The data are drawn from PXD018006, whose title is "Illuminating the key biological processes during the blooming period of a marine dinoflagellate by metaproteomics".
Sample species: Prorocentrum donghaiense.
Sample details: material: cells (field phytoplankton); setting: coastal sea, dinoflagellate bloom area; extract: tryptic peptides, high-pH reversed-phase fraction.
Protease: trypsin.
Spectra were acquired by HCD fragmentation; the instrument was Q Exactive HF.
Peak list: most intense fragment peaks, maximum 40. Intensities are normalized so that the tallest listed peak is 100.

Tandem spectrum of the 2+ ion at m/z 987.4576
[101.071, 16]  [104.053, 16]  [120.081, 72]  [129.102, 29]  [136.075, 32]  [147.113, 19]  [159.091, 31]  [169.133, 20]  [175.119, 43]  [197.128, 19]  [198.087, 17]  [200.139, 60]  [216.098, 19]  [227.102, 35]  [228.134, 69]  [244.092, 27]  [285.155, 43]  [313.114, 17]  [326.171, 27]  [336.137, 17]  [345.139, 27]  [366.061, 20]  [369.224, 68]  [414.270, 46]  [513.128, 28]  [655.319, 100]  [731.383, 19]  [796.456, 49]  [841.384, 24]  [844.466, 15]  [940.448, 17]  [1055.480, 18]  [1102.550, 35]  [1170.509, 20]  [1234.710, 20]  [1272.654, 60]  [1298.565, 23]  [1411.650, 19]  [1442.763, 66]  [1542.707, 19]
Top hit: NIGFMLQDDVADGPYYR (prob. 99%)
Modified residues: none | Precursor error: +0.9 ppm | Cleavages seen: 10 of 16 | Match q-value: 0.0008 | Residues the ladder does not order: N1-I2, F4-M5, A11-D12, G13-Y16
Assignments: immonium Q at 101.07 | immonium M at 104.05 | immonium F at 120.08 | immonium Y at 136.08 | y1 at 175.12 | a2 at 200.14 | QD-CO internal at 216.10 | b2 at 228.13 | QD internal at 244.09 | b3 at 285.16 | GFM internal at 336.14 | y5 at 655.32 | y7 at 841.38 | y8 at 940.45 | y9 at 1055.48 | y10 at 1170.51 | y11 at 1298.57 | y12 at 1411.65